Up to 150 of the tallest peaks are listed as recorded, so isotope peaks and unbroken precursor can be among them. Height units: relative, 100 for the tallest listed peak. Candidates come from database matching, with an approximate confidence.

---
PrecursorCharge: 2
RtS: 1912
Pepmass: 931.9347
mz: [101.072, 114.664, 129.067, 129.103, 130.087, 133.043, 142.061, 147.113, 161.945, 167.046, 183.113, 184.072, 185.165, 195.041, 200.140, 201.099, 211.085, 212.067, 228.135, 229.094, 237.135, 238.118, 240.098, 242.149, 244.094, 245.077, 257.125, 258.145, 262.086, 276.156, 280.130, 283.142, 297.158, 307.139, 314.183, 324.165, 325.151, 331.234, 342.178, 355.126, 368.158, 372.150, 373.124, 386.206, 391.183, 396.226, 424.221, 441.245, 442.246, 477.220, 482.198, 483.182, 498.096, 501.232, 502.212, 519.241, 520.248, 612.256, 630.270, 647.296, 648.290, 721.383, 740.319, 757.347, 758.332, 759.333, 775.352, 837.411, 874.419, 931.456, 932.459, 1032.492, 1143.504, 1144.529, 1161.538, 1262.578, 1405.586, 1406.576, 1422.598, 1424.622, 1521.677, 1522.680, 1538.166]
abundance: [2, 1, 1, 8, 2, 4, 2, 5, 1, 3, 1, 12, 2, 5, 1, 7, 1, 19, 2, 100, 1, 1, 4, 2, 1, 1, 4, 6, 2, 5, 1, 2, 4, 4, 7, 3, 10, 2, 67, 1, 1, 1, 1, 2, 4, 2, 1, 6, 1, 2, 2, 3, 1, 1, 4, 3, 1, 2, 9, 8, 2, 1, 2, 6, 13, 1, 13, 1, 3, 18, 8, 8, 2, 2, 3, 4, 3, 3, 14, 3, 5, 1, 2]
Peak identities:
101.072 → imm Q
129.103 → y1-H2O
130.087 → y1-NH3
133.043 → imm C(cam)
147.113 → y1
200.140 → internal-NL-CO
201.099 → a2
211.085 → b2-H2O
212.067 → b2-NH3
228.135 → internal-NL
229.094 → b2
244.094 → internal-QD
245.077 → internal-DE
257.125 → internal-QQ
258.145 → y2-H2O
262.086 → internal-C[Carbamidomethyl]T
276.156 → y2
314.183 → a3
324.165 → b3-H2O
325.151 → b3-NH3
342.178 → b3
372.150 → internal-QQD
386.206 → internal-TGVQ
391.183 → y3
424.221 → b4-NH3
441.245 → b4
442.246 → b4 isotope
501.232 → y4-H2O
502.212 → y4-NH3
519.241 → y4
520.248 → y4 isotope
630.270 → y5-NH3
647.296 → y5
757.347 → y6-H2O
758.332 → y6-NH3
759.333 → y6-NH3 isotope
775.352 → y6
874.419 → y7
1032.492 → y9
1144.529 → y10-NH3
1161.538 → y10
1262.578 → y11
1405.586 → y12-NH3
1422.598 → y12
1521.677 → y13
1522.680 → y13 isotope
Candidate: NNLVC[Carbamidomethyl]TETGVQQQDEK (0.99)
Formula: C74H123N23O31S | Monoisotopic mass: 1861.8476 Da | Error: +3.9 ppm | Explained intensity: 78% | Bond coverage: 13 of 15 | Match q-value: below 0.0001 | Observed mass: 1861.855 Da | Order taken from the database: T8-G9

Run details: Sample conditions: material: cell pellet. Protease: trypsin. MS used: Q Exactive.